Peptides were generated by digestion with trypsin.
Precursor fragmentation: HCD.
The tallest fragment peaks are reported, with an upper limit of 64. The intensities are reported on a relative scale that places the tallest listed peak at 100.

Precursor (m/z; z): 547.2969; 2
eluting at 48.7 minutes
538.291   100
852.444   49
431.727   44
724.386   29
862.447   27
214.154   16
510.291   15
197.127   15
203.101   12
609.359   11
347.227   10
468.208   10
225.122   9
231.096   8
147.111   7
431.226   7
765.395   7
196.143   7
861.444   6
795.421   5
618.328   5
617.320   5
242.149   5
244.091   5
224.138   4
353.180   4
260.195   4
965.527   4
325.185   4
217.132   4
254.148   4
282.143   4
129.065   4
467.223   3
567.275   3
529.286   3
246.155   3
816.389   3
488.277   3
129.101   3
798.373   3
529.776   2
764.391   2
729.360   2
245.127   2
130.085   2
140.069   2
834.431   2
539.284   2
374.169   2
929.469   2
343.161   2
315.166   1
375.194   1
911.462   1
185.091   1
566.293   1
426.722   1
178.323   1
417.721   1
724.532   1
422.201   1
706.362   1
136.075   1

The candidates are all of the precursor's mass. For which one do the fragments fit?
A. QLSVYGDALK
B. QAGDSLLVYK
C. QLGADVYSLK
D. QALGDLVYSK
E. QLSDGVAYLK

The answer is QLGADVYSLK, option C.

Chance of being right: 99%
Ions assigned: p-H2O^2 at 538.291 | y8 at 852.444 | y6 at 724.386 | a2 at 214.154 | y4 at 510.291 | y5 at 609.359 | y3 at 347.227 | b5-NH3 at 468.208 | b2-NH3 at 225.122 | y1 at 147.111 | y7 at 795.421 | b2 at 242.149 | int. GAD at 244.091 | b2-H2O at 224.138 | b4-NH3 at 353.180 | y2 at 260.195 | y9 at 965.527 | b3-NH3 at 282.143 | int. GA at 129.065 | b5-H2O at 467.223 | b6-NH3 at 567.275 | b8-H2O at 816.389 | y1-H2O at 129.101 | b7-H2O at 729.360 | y1-NH3 at 130.085 | y8-H2O at 834.431 | b9-H2O at 929.469 | int. GADV at 343.161 | b6-H2O at 566.293 | y8^2 at 426.722 | y8-H2O^2 at 417.721 | Imm-Y at 136.075